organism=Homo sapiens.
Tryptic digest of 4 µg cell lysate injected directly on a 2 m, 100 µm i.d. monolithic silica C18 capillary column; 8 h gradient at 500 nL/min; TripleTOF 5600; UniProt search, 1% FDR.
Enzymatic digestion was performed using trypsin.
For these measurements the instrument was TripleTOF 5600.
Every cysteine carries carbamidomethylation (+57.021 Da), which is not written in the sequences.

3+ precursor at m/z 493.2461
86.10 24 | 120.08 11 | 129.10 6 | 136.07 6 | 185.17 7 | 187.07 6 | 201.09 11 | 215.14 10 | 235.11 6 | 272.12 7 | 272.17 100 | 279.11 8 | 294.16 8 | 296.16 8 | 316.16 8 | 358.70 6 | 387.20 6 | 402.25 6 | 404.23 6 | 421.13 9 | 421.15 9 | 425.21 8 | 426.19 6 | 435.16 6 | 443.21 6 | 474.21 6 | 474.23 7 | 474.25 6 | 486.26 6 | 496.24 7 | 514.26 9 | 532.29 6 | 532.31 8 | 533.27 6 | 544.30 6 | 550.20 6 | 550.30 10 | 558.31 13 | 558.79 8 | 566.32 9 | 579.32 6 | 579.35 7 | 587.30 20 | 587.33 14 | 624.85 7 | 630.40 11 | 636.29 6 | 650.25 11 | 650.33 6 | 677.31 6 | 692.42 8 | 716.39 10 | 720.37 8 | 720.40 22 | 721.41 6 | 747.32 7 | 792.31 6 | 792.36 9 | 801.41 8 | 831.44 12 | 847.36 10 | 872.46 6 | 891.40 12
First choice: EIAEAYDVLSDPR (0.90)
Mods: none | Calculated mass: 1476.7096 Da | Precursor error: +4.6 ppm | Organism: Homo sapiens
Assigned peaks: 272.17 y2, 387.20 y3, 474.23 y4, 294.16 y5^2, 801.41 y7, 443.21 b4, 677.31 b6, 792.36 b7, 891.40 b8, 296.16 b3-H2O, 425.21 b4-H2O, 496.24 b5-H2O, 215.14 a2, 86.10 Imm-L/I, 136.07 Imm-Y